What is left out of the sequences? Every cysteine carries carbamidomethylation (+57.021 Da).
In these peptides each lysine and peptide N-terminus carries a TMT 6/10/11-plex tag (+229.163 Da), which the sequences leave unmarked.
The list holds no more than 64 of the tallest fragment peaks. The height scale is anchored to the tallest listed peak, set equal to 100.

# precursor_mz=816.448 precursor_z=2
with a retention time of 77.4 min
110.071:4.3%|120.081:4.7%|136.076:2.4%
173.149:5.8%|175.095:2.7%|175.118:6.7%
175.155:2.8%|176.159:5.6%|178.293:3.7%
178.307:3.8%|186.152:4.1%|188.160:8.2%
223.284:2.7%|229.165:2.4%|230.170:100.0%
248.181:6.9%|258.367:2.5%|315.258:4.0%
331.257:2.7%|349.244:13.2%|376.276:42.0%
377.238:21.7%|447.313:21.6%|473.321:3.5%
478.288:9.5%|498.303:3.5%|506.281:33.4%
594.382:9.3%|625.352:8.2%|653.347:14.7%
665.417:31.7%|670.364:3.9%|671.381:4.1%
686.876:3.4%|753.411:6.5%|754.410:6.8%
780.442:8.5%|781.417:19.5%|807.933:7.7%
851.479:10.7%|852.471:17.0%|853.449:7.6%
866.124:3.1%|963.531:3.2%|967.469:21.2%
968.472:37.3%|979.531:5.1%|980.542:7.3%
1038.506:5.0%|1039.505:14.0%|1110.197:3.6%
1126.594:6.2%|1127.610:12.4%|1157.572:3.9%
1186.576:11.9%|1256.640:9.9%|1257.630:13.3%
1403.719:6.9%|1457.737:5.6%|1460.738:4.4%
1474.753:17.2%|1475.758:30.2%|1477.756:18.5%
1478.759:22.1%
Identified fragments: {"376.276": "y1", "447.313": "y2", "594.382": "y3", "665.417": "y4", "780.442": "y5", "851.479": "y6", "979.531": "y7", "1126.594": "y8", "377.238": "b1", "506.281": "b2", "653.347": "b3", "781.417": "b4", "967.469": "b6", "1038.506": "b7", "349.244": "a1", "478.288": "a2", "625.352": "a3", "753.411": "a4", "807.933": "parent-17^2", "120.081": "imm. F", "230.170": "cleaved tag"}
Candidate sequences:
- FEFQADAFAK [0.99]
Modifications: only the fixed ones
Bonds covered: 9 of 9
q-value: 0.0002
Neutral mass: 1630.881 Da
Residues whose order the peaks leave open: none

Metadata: Species in the dataset: Homo sapiens and Mus musculus. Recorded for this sample: method: TMT isobaric labelling, high pH reversed-phase fractionation, nanoLC-MS/MS DDA; fraction: fraction 3. Proteins were cut into peptides with trypsin. Fragmentation used: HCD.